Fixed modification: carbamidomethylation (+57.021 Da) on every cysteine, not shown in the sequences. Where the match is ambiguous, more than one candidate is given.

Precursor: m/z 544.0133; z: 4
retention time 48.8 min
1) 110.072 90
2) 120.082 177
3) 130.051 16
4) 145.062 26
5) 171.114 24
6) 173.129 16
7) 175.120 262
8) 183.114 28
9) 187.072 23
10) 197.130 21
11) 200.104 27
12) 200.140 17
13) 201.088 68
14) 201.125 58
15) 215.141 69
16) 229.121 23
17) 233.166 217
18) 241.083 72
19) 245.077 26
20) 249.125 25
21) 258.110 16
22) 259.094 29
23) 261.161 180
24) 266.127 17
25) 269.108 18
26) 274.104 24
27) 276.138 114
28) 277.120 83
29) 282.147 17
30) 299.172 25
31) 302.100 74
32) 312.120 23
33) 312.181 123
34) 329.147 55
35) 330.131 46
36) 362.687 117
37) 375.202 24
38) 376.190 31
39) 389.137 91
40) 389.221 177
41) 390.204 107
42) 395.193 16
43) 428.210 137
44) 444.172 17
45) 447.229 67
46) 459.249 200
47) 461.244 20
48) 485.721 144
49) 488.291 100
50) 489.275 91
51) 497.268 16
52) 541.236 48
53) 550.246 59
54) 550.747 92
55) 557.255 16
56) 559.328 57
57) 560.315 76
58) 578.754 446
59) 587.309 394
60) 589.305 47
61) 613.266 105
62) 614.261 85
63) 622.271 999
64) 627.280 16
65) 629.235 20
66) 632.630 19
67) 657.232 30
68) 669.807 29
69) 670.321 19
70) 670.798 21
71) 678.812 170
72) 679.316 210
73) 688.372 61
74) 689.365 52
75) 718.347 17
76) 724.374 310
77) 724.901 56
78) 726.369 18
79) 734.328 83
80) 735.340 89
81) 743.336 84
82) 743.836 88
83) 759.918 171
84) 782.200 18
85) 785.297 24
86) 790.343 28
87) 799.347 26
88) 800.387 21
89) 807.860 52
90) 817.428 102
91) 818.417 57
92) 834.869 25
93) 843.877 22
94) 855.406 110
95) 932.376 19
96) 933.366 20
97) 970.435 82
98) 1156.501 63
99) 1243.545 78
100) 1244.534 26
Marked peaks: 110.072 -> imm(H); 120.082 -> imm(F); 145.062 -> SG internal; 171.114 -> VA internal; 173.129 -> LS-CO internal; 175.120 -> y1; 183.114 -> LS-H2O internal; 187.072 -> GE internal; 201.088 -> AQ(deam) internal; 201.125 -> LS internal; 233.166 -> a2; 241.083 -> Q(deam)E-H2O internal; 245.077 -> ED internal; 259.094 -> Q(deam)E internal; 261.161 -> b2; 266.127 -> HQ internal; 269.108 -> MH internal; 274.104 -> SGE internal; 276.138 -> FQ internal; 299.172 -> QVA internal; 302.100 -> GED internal; 312.120 -> AQ(deam)E-H2O internal; 312.181 -> y2; 330.131 -> AQ(deam)E internal; 362.687 -> y5²⁺; 375.202 -> FQV internal; 389.221 -> b3; 428.210 -> y6²⁺; 459.249 -> y3; 485.721 -> y7²⁺; 488.291 -> b4; 541.236 -> y8-H2O²⁺; 550.246 -> y8²⁺; 559.328 -> b5; 578.754 -> y9²⁺; 587.309 -> y4; 613.266 -> y10-H2O²⁺; 622.271 -> y10²⁺; 669.807 -> y11-H2O²⁺; 678.812 -> y11²⁺; 679.316 -> y11²⁺ iso1; 688.372 -> b6; 724.374 -> y5; 734.328 -> y12-H2O²⁺; 743.336 -> y12²⁺; 743.836 -> y12²⁺ iso1; 799.347 -> y13-NH3²⁺; 800.387 -> b7-NH3; 807.860 -> y13²⁺; 834.869 -> y14-NH3²⁺; 855.406 -> y6; 970.435 -> y7; 1156.501 -> y9; 1243.545 -> y10
Rank 1: IFQVAQ(deam)ELSGEDMHQFHR (confidence 90%); alternatively IFQ(deam)VAQELSGEDMHQFHR (confidence 5%)
Molecular formula: C95H141N27O30S; Intensity explained: 76%; Bond coverage: 16 of 17; Observed mass: 2172.024 Da

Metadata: Organism(s): Homo sapiens. Proteins were subjected to digestion with trypsin. Acquired with HCD fragmentation.